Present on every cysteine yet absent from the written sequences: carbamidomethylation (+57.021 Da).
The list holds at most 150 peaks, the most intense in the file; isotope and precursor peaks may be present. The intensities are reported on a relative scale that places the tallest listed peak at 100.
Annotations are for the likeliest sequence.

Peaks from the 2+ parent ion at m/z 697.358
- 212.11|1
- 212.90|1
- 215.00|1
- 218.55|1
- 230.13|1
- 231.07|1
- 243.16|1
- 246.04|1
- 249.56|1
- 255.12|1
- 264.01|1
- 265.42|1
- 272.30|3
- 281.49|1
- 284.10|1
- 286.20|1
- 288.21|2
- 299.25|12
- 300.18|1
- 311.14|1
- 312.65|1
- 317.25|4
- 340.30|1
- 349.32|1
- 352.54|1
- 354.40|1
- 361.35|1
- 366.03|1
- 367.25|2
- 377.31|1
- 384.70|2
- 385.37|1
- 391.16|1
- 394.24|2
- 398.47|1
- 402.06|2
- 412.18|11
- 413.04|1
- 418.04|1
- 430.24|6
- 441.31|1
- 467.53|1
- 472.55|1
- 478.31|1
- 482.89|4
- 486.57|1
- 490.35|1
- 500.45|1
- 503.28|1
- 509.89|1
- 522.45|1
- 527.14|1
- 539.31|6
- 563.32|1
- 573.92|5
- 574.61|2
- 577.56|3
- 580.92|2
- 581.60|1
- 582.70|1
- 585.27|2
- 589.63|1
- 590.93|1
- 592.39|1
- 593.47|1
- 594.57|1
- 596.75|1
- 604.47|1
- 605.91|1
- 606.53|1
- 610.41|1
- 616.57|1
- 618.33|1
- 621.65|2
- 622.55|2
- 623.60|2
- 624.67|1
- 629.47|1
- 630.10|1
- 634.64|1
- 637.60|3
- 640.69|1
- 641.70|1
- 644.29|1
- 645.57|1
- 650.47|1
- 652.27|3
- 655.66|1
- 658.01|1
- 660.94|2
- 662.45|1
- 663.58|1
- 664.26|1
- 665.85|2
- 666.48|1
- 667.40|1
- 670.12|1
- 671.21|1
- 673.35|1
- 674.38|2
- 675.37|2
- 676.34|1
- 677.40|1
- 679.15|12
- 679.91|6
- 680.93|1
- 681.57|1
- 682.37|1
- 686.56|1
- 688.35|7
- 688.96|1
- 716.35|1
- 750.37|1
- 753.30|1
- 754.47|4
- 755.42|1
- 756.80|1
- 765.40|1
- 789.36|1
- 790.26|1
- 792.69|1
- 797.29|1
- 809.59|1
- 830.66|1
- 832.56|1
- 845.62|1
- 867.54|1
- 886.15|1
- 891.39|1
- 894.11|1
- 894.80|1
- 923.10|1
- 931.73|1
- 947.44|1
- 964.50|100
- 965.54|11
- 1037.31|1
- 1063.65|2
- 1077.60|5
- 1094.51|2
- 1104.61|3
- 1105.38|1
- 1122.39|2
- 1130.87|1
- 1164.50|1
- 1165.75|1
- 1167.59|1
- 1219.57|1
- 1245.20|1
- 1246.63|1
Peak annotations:
964.50: y9
299.25: b3-H2O
412.18: b4-H2O
965.54: y9 isotope
688.35: parent-H2O 2+
539.31: y10 2+
430.24: b4
1077.60: y10
573.92: y11-H2O 2+
482.89: y9 2+
317.25: b3
754.47: y7
1104.61: b11-H2O
272.30: y2
1122.39: b11
413.04: b4-H2O isotope
Ranking:
1. DNSLPLDGT(-h2o)NLPR (likely, 70%)
2. DNSLPLD(-h2o)GTNLPR (unlikely, 15%)
Too few site-determining ions to place the modification firmly.
Protein: mannan endo-1,4-beta-mannosidase (M408DRAFT_325950, A0A0C3B8J9) | Protein positions: 168-180

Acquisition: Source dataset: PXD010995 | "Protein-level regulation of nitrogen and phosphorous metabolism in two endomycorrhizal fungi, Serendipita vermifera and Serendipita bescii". Organism of origin: Serendipita vermifera MAFF 305830. Recorded for this sample: method: 2D LC-MS/MS, LTQ Orbitrap. The sample was digested using trypsin. Fragments were measured at unit resolution, so match them within 0.5 m/z.